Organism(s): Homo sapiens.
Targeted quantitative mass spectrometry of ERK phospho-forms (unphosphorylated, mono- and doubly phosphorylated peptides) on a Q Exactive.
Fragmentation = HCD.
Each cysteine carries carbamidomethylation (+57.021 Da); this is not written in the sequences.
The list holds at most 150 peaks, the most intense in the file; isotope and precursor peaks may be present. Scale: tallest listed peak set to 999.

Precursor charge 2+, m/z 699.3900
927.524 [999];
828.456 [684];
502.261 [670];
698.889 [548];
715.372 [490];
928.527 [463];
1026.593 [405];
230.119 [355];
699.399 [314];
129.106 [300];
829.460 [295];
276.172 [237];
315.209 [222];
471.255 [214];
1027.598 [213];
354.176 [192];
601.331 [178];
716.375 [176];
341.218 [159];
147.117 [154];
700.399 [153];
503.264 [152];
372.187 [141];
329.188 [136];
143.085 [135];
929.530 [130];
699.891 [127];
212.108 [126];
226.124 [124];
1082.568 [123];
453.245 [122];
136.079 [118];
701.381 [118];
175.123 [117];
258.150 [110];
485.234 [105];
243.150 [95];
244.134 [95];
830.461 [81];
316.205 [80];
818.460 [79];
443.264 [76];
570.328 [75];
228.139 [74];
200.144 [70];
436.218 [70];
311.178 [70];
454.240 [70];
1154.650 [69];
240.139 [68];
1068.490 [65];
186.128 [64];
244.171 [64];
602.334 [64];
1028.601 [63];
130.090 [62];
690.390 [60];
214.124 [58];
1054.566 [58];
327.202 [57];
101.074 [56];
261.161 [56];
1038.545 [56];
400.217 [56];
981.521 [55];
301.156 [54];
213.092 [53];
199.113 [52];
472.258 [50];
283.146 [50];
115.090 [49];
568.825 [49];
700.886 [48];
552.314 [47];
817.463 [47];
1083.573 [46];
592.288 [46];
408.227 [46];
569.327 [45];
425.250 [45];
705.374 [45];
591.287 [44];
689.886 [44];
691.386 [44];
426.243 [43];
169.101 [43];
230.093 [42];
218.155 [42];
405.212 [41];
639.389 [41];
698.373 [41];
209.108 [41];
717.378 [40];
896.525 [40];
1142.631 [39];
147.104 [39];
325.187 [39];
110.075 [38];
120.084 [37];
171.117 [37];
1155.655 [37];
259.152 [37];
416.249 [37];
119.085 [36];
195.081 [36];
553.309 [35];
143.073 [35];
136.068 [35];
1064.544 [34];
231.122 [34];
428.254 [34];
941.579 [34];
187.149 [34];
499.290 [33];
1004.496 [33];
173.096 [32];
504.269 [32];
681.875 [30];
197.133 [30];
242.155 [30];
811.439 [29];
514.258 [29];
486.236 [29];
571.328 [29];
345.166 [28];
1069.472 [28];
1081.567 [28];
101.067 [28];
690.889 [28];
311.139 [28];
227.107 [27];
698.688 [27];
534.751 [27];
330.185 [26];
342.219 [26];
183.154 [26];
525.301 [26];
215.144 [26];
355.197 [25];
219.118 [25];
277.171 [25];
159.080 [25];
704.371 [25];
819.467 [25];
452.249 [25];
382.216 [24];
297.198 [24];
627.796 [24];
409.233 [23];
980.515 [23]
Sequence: AATQVVLNVPETR [99%]
PTMs: none | Molecular formula: C60H104N18O20 | Calculated mass: 1396.7674 Da | Backbone bonds with an ion: 8 of 12 | Protein match: Mitochondrial-processing peptidase subunit beta (PMPCB, O75439) | Residues: 47-59 | Protein's organism: Homo sapiens | Order not shown by the fragments: A1-T3, E11-R13
Ion assignments: 405.212 = y3+ | 502.261 = y4+ | 601.331 = y5+ | 715.372 = y6+ | 828.456 = y7+ | 927.524 = y8+ | 1026.593 = y9+ | 1154.650 = y10+ | 372.187 = b4+ | 471.255 = b5+ | 570.328 = b6+ | 896.525 = b9+ | 485.234 = y4-NH3+ | 568.825 = y10-H2O++ | 354.176 = b4-H2O+ | 453.245 = b5-H2O+ | 552.314 = b6-H2O+ | 443.264 = a5+ | 690.390 = precursor-H2O++ | 327.202 = QVV internal | 400.217 = ATQV internal | 472.258 = b5+ iso1 | 486.236 = y4-NH3+ iso1 | 503.264 = y4+ iso1 | 504.269 = y4+ iso2 | 569.327 = y10-H2O++ iso1 | 571.328 = b6+ iso1 | 602.334 = y5+ iso1 | 690.889 = precursor-H2O++ iso1 | 691.386 = precursor-H2O++ iso2 | 716.375 = y6+ iso1 | 717.378 = y6+ iso2 | 829.460 = y7+ iso1 | 830.461 = y7+ iso2 | 928.527 = y8+ iso1 | 929.530 = y8+ iso2 | 1027.598 = y9+ iso1 | 1028.601 = y9+ iso2 | 1155.655 = y10+ iso1